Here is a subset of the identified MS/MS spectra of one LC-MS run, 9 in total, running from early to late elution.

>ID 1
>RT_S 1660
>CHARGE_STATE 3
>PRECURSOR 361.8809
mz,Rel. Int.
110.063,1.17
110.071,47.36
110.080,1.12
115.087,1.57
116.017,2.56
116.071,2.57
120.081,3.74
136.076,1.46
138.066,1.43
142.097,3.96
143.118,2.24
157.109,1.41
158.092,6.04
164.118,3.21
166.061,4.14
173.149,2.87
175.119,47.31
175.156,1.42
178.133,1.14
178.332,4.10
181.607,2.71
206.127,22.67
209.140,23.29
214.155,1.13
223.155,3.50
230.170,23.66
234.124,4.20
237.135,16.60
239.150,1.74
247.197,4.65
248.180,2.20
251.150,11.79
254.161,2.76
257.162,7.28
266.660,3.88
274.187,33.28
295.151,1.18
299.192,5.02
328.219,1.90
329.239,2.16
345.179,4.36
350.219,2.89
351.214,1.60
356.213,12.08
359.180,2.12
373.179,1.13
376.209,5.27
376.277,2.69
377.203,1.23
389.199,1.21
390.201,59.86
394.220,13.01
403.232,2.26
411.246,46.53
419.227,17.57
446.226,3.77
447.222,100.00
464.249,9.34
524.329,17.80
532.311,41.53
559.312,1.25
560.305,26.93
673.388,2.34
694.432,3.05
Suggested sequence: [TMT6plex]-C[Carbamidomethyl]GIIHVR, 99%
Theoretical neutral mass: 1082.6222 Da
Bond coverage: 6 of 6
Protein match: Serrate RNA effector molecule homolog (SRRT, Q9BXP5)
Taxon: Homo sapiens
Ion assignments: 110.07 -> imm(H), 157.11 -> y1-H2O, 158.09 -> y1-NH3, 175.12 -> y1, 206.13 -> y3²⁺, 209.14 -> internal HV-CO, 223.16 -> internal IH-CO, 230.17 -> whole tag, 237.14 -> internal HV, 251.15 -> internal IH, 257.16 -> y2-NH3, 274.19 -> y2, 350.22 -> internal IHV, 390.20 -> b1, 394.22 -> y3-NH3, 411.25 -> y3, 419.23 -> a2, 447.22 -> b2, 524.33 -> y4, 532.31 -> a3, 560.31 -> b3, 673.39 -> b4, 694.43 -> y6

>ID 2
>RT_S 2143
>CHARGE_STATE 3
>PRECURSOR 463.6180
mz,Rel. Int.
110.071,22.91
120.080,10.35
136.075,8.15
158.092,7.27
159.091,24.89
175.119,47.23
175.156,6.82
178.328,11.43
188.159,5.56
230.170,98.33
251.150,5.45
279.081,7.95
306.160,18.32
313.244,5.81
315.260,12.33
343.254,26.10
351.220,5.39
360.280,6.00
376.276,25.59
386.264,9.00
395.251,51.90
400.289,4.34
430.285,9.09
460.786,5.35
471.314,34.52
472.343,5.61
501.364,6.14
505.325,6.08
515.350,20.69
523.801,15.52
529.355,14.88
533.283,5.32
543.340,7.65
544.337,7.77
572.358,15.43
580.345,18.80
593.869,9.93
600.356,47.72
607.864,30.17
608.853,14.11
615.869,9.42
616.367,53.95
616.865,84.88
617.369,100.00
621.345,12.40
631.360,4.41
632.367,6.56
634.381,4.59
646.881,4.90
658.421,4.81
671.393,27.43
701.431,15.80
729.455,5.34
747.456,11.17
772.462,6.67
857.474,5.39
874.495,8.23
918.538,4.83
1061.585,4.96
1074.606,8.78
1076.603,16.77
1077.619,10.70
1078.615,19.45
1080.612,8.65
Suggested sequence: [TMT6plex]-IQEAWK[TMT6plex]R, 99%
Theoretical neutral mass: 1387.8342 Da
Bond coverage: 6 of 6
Protein match: Sideroflexin-4 (SFXN4, Q6P4A7)
Taxon: Homo sapiens
Ion assignments: 158.09 -> y1-NH3, 159.09 -> imm(W), 175.12 -> y1, 230.17 -> whole tag, 315.26 -> a1, 343.25 -> b1, 351.22 -> y3-NH3²⁺, 395.25 -> y4²⁺, 471.31 -> b2, 515.35 -> y2-NH3, 523.80 -> y6²⁺, 572.36 -> a3, 600.36 -> b3, 607.86 -> b6²⁺, 671.39 -> b4, 701.43 -> y3-NH3, 772.46 -> y4-NH3, 857.47 -> b5, 918.54 -> y5

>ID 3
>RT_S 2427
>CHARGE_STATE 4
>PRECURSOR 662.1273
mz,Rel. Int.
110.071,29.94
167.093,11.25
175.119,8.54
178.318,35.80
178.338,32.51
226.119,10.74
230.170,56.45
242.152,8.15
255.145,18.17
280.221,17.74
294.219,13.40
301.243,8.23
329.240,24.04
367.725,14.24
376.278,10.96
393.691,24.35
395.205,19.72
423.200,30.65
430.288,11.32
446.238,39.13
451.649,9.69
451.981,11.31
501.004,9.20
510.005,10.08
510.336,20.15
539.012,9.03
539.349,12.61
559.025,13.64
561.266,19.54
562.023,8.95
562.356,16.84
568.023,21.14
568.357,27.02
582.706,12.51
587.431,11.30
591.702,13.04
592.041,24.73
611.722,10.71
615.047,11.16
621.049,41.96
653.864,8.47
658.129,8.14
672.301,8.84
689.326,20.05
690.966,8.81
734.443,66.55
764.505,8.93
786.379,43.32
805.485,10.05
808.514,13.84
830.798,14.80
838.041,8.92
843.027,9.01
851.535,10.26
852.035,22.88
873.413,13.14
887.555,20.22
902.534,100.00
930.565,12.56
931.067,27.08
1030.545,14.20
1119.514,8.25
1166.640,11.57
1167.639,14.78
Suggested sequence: [TMT6plex]-K[TMT6plex]PEK[TMT6plex]PLFSSASPQDSSPR, 99%
Theoretical neutral mass: 2644.4793 Da
Bond coverage: 11 of 17
Protein match: Nuclear factor 1 B-type (NFIB, O00712)
Taxon: Homo sapiens
Ion assignments: 175.12 -> y1, 230.17 -> whole tag, 255.15 -> y2-NH3, 294.22 -> b1²⁺, 393.69 -> y7²⁺, 446.24 -> y4, 510.01 -> b7³⁺, 539.01 -> b8³⁺, 539.35 -> b8³⁺ M+1, 561.27 -> y5, 568.02 -> b9³⁺, 568.36 -> b9³⁺ M+1, 587.43 -> b1, 591.70 -> b10³⁺, 592.04 -> b10³⁺ M+1, 672.30 -> y6-NH3, 689.33 -> y6, 690.97 -> b6²⁺, 764.51 -> b7²⁺, 786.38 -> y7, 843.03 -> b9-NH3²⁺, 851.54 -> b9²⁺, 873.41 -> y8, 930.57 -> b11²⁺, 931.07 -> b11²⁺ M+1

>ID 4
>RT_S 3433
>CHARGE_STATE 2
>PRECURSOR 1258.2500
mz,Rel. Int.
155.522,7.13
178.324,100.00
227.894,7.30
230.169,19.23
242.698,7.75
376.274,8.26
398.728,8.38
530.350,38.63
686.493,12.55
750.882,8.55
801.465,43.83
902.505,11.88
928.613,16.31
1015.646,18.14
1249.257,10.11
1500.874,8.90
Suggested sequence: [TMT6plex]-VK[TMT6plex]LESPTVSTLTPSSPGK[TMT6plex], 90%
Theoretical neutral mass: 2514.4877 Da
Bond coverage: 8 of 17
Protein match: Pyrroline-5-carboxylate reductase 2 (PYCR2, Q96C36)
Taxon: Homo sapiens
Ion assignments: 230.17 -> whole tag, 376.27 -> y1, 530.35 -> y3, 686.49 -> b2, 801.47 -> y6, 902.51 -> y7, 928.61 -> b4, 1015.65 -> b5, 1249.26 -> parent-H2O²⁺, 1500.87 -> b10

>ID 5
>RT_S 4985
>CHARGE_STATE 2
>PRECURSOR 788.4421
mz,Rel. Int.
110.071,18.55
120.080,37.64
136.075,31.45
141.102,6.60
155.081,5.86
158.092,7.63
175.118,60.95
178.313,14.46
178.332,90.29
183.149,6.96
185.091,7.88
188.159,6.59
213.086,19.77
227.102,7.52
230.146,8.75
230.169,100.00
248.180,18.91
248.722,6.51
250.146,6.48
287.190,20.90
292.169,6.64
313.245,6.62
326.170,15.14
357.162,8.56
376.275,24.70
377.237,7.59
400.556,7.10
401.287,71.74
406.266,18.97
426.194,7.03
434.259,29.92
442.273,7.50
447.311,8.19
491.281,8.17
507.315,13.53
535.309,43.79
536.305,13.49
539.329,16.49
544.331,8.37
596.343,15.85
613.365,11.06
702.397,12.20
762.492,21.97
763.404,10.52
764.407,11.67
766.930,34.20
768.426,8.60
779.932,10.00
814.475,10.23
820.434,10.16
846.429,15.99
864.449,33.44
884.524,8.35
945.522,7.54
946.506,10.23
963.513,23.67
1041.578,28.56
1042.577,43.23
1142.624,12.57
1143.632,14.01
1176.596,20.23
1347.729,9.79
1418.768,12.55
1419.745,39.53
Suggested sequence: [TMT6plex]-GFTPMTVPDLLR, 99%
Theoretical neutral mass: 1574.8693 Da
Bond coverage: 8 of 11
Protein match: Serine--tRNA ligase, mitochondrial (SARS2, Q9NP81)
Taxon: Homo sapiens
Ion assignments: 120.08 -> imm(F), 158.09 -> y1-NH3, 175.12 -> y1, 185.09 -> internal PD-CO, 213.09 -> internal PD, 230.17 -> whole tag, 287.19 -> b1, 326.17 -> internal PDL, 401.29 -> y3, 406.27 -> a2, 434.26 -> b2, 507.32 -> a3, 535.31 -> b3, 596.34 -> y5-NH3, 613.37 -> y5, 763.40 -> b5, 779.93 -> parent-NH3²⁺, 846.43 -> b6-H2O, 864.45 -> b6, 945.52 -> b7-H2O, 963.51 -> b7, 1041.58 -> y9, 1042.58 -> b8-H2O, 1142.62 -> y10, 1143.63 -> y10 M+1

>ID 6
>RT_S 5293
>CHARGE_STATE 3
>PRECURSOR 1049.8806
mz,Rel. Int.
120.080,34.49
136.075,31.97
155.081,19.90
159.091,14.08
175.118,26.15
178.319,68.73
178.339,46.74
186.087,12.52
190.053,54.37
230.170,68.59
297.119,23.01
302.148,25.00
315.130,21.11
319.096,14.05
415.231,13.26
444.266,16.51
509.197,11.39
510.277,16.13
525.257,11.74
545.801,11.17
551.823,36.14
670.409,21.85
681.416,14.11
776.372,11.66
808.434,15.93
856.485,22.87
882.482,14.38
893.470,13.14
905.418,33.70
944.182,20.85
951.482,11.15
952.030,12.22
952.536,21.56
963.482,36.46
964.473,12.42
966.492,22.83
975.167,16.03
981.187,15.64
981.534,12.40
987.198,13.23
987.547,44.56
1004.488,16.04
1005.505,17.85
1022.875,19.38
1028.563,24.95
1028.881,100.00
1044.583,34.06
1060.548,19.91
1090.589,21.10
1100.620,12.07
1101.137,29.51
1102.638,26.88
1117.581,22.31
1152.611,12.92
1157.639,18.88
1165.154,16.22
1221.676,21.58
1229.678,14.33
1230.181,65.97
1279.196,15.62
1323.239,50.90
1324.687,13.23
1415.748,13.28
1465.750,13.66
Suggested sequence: [Acetyl]-M[Oxidation]EGQSVEELLAK[TMT6plex]AEQDEAEK[TMT6plex]LQR, 90%
Theoretical neutral mass: 3146.6171 Da
Bond coverage: 10 of 22
Protein match: Ribosome biogenesis regulatory protein homolog (RRS1, Q15050)
Taxon: Homo sapiens
Ion assignments: 175.12 -> y1, 190.05 -> b1, 230.17 -> whole tag, 319.10 -> b2, 551.82 -> y7²⁺, 952.03 -> y12²⁺, 952.54 -> y12²⁺ M+1, 987.55 -> y13²⁺, 1100.62 -> y15²⁺, 1102.64 -> y7, 1165.15 -> y16²⁺, 1229.68 -> y17²⁺, 1279.20 -> y18²⁺

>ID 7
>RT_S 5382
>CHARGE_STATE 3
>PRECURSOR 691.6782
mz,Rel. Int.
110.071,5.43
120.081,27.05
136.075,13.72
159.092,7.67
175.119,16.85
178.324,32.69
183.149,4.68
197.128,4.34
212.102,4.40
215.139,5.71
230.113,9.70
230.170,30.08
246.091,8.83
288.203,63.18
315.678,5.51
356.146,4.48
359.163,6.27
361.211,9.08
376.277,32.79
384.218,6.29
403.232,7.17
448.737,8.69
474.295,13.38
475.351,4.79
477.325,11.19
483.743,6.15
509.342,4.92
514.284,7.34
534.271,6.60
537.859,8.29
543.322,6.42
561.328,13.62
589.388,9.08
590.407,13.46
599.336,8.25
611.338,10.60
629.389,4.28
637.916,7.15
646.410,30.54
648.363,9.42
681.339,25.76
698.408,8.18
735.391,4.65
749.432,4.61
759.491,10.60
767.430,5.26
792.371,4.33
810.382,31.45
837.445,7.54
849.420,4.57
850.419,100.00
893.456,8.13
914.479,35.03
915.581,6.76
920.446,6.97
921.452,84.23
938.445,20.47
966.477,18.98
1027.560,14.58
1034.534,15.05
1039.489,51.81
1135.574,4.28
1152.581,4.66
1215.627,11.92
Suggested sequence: [TMT6plex]-MLSSSDAITQEFMDLR, 99%
Theoretical neutral mass: 2072.0121 Da
Bond coverage: 15 of 15
Protein match: Microtubule-actin cross-linking factor 1, isoforms 1/2/3/4/5 (MACF1, Q9UPN3)
Taxon: Homo sapiens
Ion assignments: 120.08 -> imm(F), 175.12 -> y1, 197.13 -> internal IT-H2O, 212.10 -> internal TQ-H2O, 215.14 -> internal IT, 230.11 -> internal TQ, 230.17 -> whole tag, 288.20 -> y2, 361.21 -> b1, 403.23 -> y3, 474.30 -> b2, 534.27 -> y4, 543.32 -> b3-H2O, 561.33 -> b3, 648.36 -> b4, 681.34 -> y5, 735.39 -> b5, 792.37 -> y6-H2O, 810.38 -> y6, 850.42 -> b6, 893.46 -> a7, 921.45 -> b7, 938.45 -> y7, 1034.53 -> b8, 1039.49 -> y8, 1152.58 -> y9

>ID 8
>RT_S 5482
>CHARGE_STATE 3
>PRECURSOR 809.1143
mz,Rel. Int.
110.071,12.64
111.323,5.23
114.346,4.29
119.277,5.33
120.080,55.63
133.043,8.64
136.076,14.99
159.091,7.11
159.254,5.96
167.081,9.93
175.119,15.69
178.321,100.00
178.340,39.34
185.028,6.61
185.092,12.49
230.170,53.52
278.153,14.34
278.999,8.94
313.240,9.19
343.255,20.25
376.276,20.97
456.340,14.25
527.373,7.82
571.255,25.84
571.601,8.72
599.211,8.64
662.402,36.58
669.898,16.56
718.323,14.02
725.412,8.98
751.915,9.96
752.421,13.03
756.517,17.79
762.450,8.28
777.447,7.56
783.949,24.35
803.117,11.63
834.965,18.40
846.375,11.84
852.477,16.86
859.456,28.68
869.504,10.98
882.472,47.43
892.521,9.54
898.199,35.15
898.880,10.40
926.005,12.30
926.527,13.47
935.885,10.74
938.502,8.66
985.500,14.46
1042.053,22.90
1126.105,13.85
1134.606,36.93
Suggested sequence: [TMT6plex]-LLAC[Carbamidomethyl]GDVEGK[TMT6plex]FDILFNR, 90%
Theoretical neutral mass: 2424.3241 Da
Bond coverage: 7 of 16
Protein match: CWF19-like protein 1 (CWF19L1, Q69YN2)
Taxon: Homo sapiens
Ion assignments: 120.08 -> imm(F), 133.04 -> imm(C(cam)), 175.12 -> y1, 230.17 -> whole tag, 343.26 -> b1, 456.34 -> b2, 527.37 -> b3, 662.40 -> y5, 669.90 -> y9²⁺, 725.41 -> y10-H2O²⁺, 783.95 -> y11²⁺, 803.12 -> parent-H2O³⁺, 859.46 -> b6, 882.47 -> b12²⁺, 985.50 -> y15²⁺, 1042.05 -> y16²⁺, 1126.11 -> b16²⁺

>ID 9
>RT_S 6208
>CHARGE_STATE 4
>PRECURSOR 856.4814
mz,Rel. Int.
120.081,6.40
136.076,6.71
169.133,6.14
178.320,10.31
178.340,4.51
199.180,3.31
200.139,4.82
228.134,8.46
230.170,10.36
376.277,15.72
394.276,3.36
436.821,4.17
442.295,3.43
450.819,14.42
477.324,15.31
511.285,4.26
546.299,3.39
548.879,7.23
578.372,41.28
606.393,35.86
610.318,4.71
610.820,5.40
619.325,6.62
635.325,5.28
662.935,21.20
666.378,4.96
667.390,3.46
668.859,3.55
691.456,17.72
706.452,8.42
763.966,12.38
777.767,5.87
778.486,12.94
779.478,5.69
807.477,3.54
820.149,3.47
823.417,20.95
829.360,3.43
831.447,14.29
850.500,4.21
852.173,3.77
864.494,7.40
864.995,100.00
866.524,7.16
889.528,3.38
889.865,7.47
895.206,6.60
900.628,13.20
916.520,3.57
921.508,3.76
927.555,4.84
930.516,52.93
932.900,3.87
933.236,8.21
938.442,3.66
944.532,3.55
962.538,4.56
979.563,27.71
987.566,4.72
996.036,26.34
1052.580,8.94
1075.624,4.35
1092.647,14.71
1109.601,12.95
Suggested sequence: [TMT6plex]-K[TMT6plex]ISIPVDISDSDMMLNIINSSITTK[TMT6plex], 99%
Theoretical neutral mass: 3421.9021 Da
Bond coverage: 20 of 24
Protein match: T-complex protein 1 subunit gamma (CCT3, P49368)
Taxon: Homo sapiens
Ion assignments: 200.14 -> internal LN-CO, 228.13 -> internal LN, 230.17 -> whole tag, 376.28 -> y1, 394.28 -> b3²⁺, 450.82 -> b4²⁺, 477.32 -> y2, 548.88 -> b6²⁺, 578.37 -> y3, 606.39 -> b7²⁺, 662.94 -> b8²⁺, 691.46 -> y4, 706.45 -> b9²⁺, 763.97 -> b10²⁺, 778.49 -> y5, 807.48 -> b11²⁺, 865.00 -> b12²⁺, 900.63 -> b4, 921.51 -> b13-H2O²⁺, 930.52 -> b13²⁺, 962.54 -> y7-NH3, 979.56 -> y7, 996.04 -> b14²⁺, 1052.58 -> b15²⁺, 1075.62 -> y8-NH3, 1092.65 -> y8, 1109.60 -> b16²⁺

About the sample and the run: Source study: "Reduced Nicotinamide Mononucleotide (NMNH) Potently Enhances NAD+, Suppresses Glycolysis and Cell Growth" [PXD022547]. The sample is from Homo sapiens. Recorded for this sample: material: cultured cells. Enzyme used for proteolysis: trypsin. For these measurements the instrument was Orbitrap Fusion Lumos and fragmentation was done by HCD.